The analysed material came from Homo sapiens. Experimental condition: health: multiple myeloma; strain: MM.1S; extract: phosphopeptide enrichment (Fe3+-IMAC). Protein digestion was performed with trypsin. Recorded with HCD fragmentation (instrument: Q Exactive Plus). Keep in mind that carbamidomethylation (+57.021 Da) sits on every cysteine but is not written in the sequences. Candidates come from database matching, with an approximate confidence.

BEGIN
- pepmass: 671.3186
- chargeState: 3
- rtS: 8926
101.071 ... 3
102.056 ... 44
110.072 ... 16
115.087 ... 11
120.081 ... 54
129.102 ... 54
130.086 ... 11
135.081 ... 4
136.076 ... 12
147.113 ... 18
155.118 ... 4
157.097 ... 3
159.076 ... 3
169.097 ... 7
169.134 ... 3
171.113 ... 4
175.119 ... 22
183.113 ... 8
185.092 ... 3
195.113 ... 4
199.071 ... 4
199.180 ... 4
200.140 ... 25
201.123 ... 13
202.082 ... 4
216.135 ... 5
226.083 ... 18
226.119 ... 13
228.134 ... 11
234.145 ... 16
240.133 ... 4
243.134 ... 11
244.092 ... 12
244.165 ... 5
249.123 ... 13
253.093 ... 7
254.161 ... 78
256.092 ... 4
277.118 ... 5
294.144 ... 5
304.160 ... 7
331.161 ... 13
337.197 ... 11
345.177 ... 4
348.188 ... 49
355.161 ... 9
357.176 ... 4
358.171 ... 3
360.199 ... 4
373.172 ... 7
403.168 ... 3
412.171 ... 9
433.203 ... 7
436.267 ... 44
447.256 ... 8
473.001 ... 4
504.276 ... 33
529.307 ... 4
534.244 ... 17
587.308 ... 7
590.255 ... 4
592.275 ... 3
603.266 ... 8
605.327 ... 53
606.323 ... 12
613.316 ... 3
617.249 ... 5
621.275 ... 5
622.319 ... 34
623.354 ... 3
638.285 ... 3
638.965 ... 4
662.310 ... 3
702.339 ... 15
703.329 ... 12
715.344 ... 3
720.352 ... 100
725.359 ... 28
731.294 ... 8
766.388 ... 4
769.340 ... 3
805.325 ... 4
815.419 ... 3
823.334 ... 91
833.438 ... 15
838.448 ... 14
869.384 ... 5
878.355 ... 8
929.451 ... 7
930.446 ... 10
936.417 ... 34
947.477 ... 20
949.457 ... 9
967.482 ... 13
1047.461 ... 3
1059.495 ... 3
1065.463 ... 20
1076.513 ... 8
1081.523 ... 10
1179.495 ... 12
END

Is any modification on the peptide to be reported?
Modified: yes (phosphorylation on T3).

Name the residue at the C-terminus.
Lysine, K.

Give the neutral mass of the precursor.
2010.934 Da, obtained as 3 × (m/z − 1.00728).

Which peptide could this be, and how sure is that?
RPT[Phospho]VSSDLENIDTGVNSK (0.99)

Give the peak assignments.
102.056  Imm-E
129.102  y1-H2O
130.086  y1-NH3
147.113  y1
157.097  internal GV
159.076  internal TG
200.140  internal NI-CO
202.082  internal NS
216.135  y2-H2O
226.083  internal EN-H2O
228.134  internal NI
234.145  y2
243.134  internal LE
244.092  internal EN
254.161  b2
331.161  y3-NH3
337.197  b3-H3PO4
348.188  y3
357.176  internal LEN
358.171  internal GVNS
373.172  internal DTGV
403.168  b7-H2O²⁺
412.171  b7²⁺
436.267  b4-H3PO4
447.256  y4
504.276  y5
534.244  b4
590.255  b10²⁺
603.266  b5-H2O
605.327  y6
621.275  b5
638.285  b11-NH3²⁺
702.339  y7-H2O
703.329  y7-NH3
720.352  y7
725.359  b7-H3PO4
805.325  b7-H2O
815.419  y8-H2O
823.334  b7
833.438  y8
838.448  b8-H3PO4
930.446  y9-NH3
936.417  b8
947.477  y9
967.482  b9-H3PO4
1059.495  y10-NH3
1065.463  b9
1076.513  y10
1081.523  b10-H3PO4
1179.495  b10

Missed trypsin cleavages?
Zero.

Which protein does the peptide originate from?
G2/mitotic-specific cyclin-B2 (CCNB2, O95067), residues 6 to 23.

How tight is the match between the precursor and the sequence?
The computed m/z is 671.3159; the error is therefore +4.0 ppm.

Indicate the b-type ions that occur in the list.
b2, b4, b5, b7, b8, b9 and b10.